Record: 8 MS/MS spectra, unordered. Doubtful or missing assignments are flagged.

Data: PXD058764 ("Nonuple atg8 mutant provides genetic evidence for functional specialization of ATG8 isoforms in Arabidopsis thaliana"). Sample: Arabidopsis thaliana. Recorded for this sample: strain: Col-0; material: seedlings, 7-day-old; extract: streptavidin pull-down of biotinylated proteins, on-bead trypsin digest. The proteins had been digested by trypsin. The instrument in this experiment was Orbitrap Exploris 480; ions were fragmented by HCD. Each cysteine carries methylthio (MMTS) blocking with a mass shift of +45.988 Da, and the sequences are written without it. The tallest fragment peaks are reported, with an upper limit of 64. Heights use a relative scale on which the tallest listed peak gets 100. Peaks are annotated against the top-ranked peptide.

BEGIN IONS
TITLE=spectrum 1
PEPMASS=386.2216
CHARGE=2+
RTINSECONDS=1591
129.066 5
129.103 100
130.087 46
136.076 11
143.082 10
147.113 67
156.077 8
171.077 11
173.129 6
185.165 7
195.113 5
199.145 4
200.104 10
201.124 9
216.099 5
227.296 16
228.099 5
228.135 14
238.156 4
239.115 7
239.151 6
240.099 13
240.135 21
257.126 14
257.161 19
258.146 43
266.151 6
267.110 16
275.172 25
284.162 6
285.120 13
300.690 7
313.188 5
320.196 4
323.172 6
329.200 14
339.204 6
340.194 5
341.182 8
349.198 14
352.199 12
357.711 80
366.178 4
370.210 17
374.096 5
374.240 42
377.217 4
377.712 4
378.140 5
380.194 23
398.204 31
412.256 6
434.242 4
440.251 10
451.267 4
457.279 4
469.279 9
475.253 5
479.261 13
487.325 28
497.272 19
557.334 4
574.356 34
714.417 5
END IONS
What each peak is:
ion	m/z
y_1-H2O	129.103
y_1-NH3	130.087
int. T[-18.0106]S-CO	143.082
y_1	147.113
int. T[-18.0106]S	171.077
int. SL-CO	173.129
int. SL	201.124
int. GT[-18.0106]S	228.099
int. VQ	228.135
a_4	257.126
y_2-H2O	257.161
y_2-NH3	258.146
int. T[-18.0106]SL-H2O	266.151
b_4-H2O	267.110
y_2	275.172
int. T[-18.0106]SL	284.162
b_4	285.120
y_6-H2O++	320.196
y_6++	329.200
int. GT[-18.0106]SL	341.182
y_7-NH3++	349.198
y_7++	357.711
a_5	370.210
y_3	374.240
precursor-H2O++	377.217
precursor-NH3++	377.712
b_5-H2O	380.194
b_5	398.204
a_6	469.279
b_6-H2O	479.261
y_4	487.325
b_6	497.272
y_5-NH3	557.334
y_5	574.356
y_7	714.417
Possible identities:
- GGT[-18.0106]SLVQK (confidence 85%)

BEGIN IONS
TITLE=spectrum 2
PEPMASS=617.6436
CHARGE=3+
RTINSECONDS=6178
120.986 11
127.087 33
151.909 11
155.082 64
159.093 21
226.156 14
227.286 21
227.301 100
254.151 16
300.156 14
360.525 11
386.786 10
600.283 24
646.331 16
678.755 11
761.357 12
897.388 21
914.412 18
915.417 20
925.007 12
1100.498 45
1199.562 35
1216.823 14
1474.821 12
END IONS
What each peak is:
ion	m/z
a_2	127.087
b_2	155.082
W immonium	159.093
a_3	226.156
b_3	254.151
int. IDA	300.156
y_9++	600.283
y_5	646.331
y_6	761.357
y_7-NH3	897.388
y_7	914.412
y_7 isotope	915.417
y_8	1100.498
y_9	1199.562
Possible identities:
- GPVIDAVVWH[+15.9949]DGEVWR (confidence 40%)

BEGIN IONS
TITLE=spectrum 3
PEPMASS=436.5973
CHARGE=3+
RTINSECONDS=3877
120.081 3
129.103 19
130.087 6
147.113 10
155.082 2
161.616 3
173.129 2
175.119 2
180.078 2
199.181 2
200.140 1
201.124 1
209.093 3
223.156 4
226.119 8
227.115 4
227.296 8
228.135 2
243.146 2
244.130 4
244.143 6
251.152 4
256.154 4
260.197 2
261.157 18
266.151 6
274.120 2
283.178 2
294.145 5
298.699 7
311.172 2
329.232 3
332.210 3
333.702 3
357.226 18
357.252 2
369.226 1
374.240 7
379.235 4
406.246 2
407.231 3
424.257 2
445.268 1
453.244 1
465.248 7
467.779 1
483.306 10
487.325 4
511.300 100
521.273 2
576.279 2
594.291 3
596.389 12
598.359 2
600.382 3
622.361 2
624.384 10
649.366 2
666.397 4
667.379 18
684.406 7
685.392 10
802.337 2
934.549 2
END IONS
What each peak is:
ion	m/z
y_1-H2O	129.103
y_1-NH3	130.087
y_1	147.113
int. PG	155.082
int. IN-CO	200.140
b_2-NH3	227.115
int. IN	228.135
y_2-H2O	243.146
y_2-NH3	244.130
b_2	244.143
b_5++	256.154
y_2	261.157
int. IQS[-18.0106]	311.172
a_3	329.232
y_6-H2O++	333.702
b_3	357.226
y_3	374.240
int. IQS[-18.0106]L	424.257
int. PGIQS[-18.0106]	465.248
b_9++	467.779
a_5	483.306
y_4	487.325
b_5	511.300
a_6	596.389
b_6	624.384
y_6-H2O	666.397
y_6-NH3	667.379
y_6	684.406
b_9	934.549
Possible identities:
- SRIPGIQS[-18.0106]LINK (confidence 90%)

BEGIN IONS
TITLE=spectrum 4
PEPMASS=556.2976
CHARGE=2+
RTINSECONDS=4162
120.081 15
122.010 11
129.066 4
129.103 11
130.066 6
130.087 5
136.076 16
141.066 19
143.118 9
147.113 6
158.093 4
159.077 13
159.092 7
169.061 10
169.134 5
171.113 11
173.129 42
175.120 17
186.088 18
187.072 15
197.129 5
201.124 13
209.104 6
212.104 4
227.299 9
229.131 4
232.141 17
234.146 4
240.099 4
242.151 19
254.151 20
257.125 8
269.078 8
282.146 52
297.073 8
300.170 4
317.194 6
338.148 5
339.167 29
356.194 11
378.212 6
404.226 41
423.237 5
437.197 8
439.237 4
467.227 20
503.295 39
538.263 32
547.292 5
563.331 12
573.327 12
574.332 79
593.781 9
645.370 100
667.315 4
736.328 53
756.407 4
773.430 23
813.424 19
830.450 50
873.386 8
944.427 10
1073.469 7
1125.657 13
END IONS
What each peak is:
ion	m/z
a_2	141.066
int. LG-CO	143.118
y_1-NH3	158.093
int. SA	159.077
b_2	169.061
int. LG	171.113
y_1	175.120
int. GQ	186.088
y_2-NH3	229.131
int. AAV	242.151
a_3	254.151
int. GQA	257.125
b_3	282.146
y_3-NH3	300.170
y_3	317.194
b_4	339.167
y_8-H2O++	378.212
y_4	404.226
b_5	467.227
y_5	503.295
b_6	538.263
precursor-H2O++	547.292
y_6	574.332
y_7	645.370
y_8-NH3	756.407
y_8	773.430
y_9-NH3	813.424
y_9	830.450
Possible identities:
- AN[-17.0265]LGQAAVSAAR (confidence 40%)

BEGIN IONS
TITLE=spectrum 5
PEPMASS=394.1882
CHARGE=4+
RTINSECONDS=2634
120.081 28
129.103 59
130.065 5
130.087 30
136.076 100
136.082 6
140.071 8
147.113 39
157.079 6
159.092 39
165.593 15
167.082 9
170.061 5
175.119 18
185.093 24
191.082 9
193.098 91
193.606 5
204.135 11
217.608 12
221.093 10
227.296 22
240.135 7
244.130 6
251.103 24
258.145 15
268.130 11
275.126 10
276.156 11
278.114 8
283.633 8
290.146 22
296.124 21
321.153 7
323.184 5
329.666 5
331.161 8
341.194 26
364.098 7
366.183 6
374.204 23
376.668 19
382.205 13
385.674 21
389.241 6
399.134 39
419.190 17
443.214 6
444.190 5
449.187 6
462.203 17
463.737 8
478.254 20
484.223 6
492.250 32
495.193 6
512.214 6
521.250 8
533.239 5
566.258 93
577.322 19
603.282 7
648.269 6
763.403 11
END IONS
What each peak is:
ion	m/z
y_1-H2O	129.103
y_1-NH3	130.087
Y immonium	136.076
y_1	147.113
b_3-H2O++	157.079
W immonium	159.092
y_2	204.135
b_2	244.130
y_3-H2O	323.184
b_3	331.161
y_3	341.194
y_6++	382.205
b_4-H2O	444.190
b_4	462.203
y_7++	463.737
y_4	478.254
y_8++	521.250
b_5	533.239
y_5	577.322
b_6	648.269
y_6	763.403
Possible identities:
- KN[+0.9840]SMADYWVHHGK (confidence 90%)

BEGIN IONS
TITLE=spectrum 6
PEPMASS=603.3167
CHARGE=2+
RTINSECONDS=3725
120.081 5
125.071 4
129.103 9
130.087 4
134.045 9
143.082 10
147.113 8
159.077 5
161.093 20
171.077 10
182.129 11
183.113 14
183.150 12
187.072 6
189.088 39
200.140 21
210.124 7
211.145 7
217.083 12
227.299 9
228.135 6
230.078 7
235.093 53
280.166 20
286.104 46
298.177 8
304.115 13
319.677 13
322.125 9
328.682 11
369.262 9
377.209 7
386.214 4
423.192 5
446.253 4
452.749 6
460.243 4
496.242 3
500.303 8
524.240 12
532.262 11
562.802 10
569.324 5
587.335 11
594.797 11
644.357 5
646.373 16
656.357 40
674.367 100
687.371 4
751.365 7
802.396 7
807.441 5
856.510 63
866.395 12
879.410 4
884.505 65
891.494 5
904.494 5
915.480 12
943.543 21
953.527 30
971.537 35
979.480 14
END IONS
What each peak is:
ion	m/z
y_1	134.045
int. ST-CO	161.093
int. ST-H2O	171.077
int. PL-CO	183.150
int. ST	189.088
int. PL	211.145
y_2-H2O	217.083
y_2	235.093
int. SPL-H2O	280.166
int. SPL	298.177
y_3-H2O	304.115
y_3	322.125
b_6-H2O++	328.682
b_3	369.262
b_7-H2O++	377.209
b_7++	386.214
b_4	500.303
y_5	532.262
b_5-H2O	569.324
b_5	587.335
precursor-NH3++	594.797
a_6	646.373
b_6-H2O	656.357
b_6	674.367
a_8	856.510
b_8	884.505
a_9	943.543
b_9-H2O	953.527
b_9	971.537
Possible identities:
- RVIMSSPLSTD (confidence 90%)

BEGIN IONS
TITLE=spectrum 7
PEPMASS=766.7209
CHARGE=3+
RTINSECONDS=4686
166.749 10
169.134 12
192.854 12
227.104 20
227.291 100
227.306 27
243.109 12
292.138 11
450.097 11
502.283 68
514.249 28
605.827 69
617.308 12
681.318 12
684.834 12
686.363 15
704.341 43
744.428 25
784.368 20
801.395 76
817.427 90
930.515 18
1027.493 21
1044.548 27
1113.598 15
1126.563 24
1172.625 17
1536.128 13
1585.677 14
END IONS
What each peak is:
ion	m/z
int. PE	227.104
int. QN	243.109
y_4	502.283
b_9++	514.249
y_5	617.308
b_12++	684.834
b_6	686.363
y_6	704.341
b_7-NH3	784.368
b_7	801.395
y_7	817.427
y_8	930.515
b_9	1027.493
y_9	1044.548
b_10	1126.563
y_10	1172.625
Possible identities:
- QAK[+28.0313]AMQDPEVQNILSDPVMR (confidence 80%)

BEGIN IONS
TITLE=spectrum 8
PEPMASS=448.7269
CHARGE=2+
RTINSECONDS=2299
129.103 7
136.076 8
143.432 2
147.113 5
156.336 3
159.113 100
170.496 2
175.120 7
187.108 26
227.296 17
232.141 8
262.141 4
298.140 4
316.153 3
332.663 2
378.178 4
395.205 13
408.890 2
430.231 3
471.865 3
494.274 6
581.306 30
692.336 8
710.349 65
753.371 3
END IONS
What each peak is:
ion	m/z
Y immonium	136.076
a_2	159.113
y_1	175.120
b_2	187.108
y_2	232.141
b_3-H2O	298.140
b_3	316.153
y_3-NH3	378.178
y_3	395.205
y_4	494.274
y_5	581.306
y_6-H2O	692.336
y_6	710.349
Possible identities:
- SVESVYGR (confidence 99%)